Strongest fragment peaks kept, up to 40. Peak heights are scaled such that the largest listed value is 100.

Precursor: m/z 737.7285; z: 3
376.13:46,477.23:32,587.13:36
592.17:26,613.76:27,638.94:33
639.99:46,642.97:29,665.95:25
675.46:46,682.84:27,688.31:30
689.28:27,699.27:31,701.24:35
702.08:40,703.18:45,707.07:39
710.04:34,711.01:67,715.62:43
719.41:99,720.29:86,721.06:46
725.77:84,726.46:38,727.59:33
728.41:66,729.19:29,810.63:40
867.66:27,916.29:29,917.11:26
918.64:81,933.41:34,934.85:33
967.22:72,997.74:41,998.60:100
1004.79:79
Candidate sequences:
  LFSMINNLPTIYEVVTGTAK, probability 0.90
Mods: none
Intensity explained: 25%
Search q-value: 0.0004
Observed mass: 2210.164 Da
Stretches of unproven order: L1-I5, N6-L8, P9-E13, G17-T18, A19-K20
Interpreted peaks:
376.13	y_4
477.23	y_5 +T
675.46	y_7 +VV
639.99	y_12++
810.63	y_15++ +NNL
592.17	b_5
933.41	b_8 +NNL
918.64	b_16++
997.74	b_18++ +GT
916.29	b_8-NH3
613.76	b_11-H2O++

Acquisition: Only two runs are present: one labelled as a control and one labelled 'PDSSalt', probably a salt treatment or a different sample type. Proteolysis was carried out with trypsin. Precursor fragmentation: CID. Fragment masses are of low resolution, good to about 0.5 m/z.